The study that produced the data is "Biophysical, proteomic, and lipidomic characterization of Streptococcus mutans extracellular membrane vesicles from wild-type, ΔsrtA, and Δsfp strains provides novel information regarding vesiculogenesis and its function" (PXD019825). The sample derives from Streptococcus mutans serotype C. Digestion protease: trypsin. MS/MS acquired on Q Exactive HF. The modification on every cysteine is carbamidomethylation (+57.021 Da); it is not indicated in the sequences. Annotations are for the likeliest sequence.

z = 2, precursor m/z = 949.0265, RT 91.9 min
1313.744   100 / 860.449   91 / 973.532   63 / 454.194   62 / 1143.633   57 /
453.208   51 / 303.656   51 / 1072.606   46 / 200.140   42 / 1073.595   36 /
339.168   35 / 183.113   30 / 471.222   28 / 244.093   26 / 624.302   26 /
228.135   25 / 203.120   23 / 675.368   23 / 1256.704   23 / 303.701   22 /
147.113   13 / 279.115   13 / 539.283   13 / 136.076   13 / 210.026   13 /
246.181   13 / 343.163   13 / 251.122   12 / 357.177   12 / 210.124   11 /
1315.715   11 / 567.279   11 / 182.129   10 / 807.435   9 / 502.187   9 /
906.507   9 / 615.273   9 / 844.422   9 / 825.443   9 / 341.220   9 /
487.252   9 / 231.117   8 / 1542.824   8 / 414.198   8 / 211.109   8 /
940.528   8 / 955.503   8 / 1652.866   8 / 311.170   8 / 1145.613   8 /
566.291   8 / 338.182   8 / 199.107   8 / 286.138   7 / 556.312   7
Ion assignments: 147.113 = y1, 246.181 = y2, 675.368 = y6, 860.449 = y8, 973.532 = y9, 1072.606 = y10, 1143.633 = y11, 1313.744 = y13, 228.135 = b2, 471.222 = b4, 825.443 = b8, 210.124 = b2-H2O, 211.109 = b2-NH3, 338.182 = b3-H2O, 339.168 = b3-NH3, 453.208 = b4-H2O, 454.194 = b4-NH3, 566.291 = b5-H2O, 567.279 = b5-NH3, 624.302 = b6-NH3, 807.435 = b8-H2O, 906.507 = b9-H2O, 200.140 = a2, 244.093 = internal-QD, 286.138 = internal-DIG, 341.220 = internal-GLAV, 343.163 = internal-VQD, 357.177 = internal-QDI, 414.198 = internal-QDIG
Candidates, best first:
1. QVQDIGLAVIGQSNDLVK (very strong)
Molecular formula: C82H141N23O28 | Mass error: +3.6 ppm | Intensity explained: 69% | Protein match: Pyrimidine-nucleoside phosphorylase (IGS65_002650, A0AAX1K3S3) | Position in protein: 142-159